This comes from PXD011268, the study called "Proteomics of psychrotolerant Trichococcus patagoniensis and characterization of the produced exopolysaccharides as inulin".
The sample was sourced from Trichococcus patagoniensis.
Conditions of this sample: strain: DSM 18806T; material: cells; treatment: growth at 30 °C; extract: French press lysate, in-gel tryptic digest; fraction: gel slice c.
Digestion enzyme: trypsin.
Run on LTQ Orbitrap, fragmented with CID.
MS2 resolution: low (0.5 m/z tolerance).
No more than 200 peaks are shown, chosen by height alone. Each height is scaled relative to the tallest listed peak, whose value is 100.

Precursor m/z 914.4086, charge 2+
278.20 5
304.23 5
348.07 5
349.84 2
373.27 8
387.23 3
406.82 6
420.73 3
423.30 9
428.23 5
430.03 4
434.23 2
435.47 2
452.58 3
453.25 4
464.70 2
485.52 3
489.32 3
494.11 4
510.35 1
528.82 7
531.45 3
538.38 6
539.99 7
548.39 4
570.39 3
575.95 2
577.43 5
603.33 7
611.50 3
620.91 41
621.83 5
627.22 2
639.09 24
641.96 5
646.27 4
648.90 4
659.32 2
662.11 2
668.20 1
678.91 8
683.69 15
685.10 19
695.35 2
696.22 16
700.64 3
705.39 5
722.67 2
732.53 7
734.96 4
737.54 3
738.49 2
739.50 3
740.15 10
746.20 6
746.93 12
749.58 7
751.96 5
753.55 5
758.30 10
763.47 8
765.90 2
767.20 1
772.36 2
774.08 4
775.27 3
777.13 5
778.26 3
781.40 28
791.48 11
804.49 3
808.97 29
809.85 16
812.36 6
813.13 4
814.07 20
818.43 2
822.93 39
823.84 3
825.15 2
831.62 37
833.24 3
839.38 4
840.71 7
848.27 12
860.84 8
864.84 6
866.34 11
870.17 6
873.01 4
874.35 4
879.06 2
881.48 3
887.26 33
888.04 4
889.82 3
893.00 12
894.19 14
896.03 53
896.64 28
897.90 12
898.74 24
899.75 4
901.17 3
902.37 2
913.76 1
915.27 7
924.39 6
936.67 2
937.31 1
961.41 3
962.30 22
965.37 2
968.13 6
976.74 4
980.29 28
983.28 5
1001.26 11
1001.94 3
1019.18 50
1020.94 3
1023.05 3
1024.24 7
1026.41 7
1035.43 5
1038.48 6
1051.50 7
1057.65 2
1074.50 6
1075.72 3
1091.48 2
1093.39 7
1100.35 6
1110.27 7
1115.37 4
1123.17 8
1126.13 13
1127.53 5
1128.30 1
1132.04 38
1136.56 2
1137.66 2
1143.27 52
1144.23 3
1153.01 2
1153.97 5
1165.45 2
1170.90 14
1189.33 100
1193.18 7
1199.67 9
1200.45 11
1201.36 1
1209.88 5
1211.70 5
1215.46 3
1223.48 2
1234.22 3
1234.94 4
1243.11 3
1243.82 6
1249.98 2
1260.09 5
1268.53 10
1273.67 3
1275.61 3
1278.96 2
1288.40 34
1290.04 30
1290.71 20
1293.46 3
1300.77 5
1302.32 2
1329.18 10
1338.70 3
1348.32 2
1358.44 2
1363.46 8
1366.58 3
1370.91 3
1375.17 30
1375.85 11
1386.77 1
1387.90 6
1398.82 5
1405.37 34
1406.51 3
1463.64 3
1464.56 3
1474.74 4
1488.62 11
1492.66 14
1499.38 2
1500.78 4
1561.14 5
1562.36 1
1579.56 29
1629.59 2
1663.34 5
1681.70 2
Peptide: DHSISVGLGNYFDSSTE, 0.99
Calculated monoisotopic mass: 1826.7959 Da
Precursor mass error: +3.7 ppm
Matched intensity: 33%
Cleavages seen: 12 of 16
From protein: Purine operon repressor PurR (C8U37_10353, A0A2T5IPD0)
Protein positions: 259-275
Peak annotations: 539.99 = b(5); 639.09 = b(6); 685.10 = y(6); 696.22 = b(7); 746.93 = b(14)++; 848.27 = y(7) or b(9)-H2O; 866.34 = b(9); 962.30 = y(8) or b(10)-H2O; 980.29 = b(10); 1001.26 = y(9)-H2O; 1019.18 = y(9); 1132.04 = y(10); 1143.27 = b(11); 1144.23 = b(11) isotope; 1189.33 = y(11); 1288.40 = y(12); 1358.44 = y(13)-NH3; 1375.17 = y(13); 1405.37 = b(13); 1406.51 = b(13) isotope; 1488.62 = y(14); 1492.66 = b(14); 1579.56 = b(15)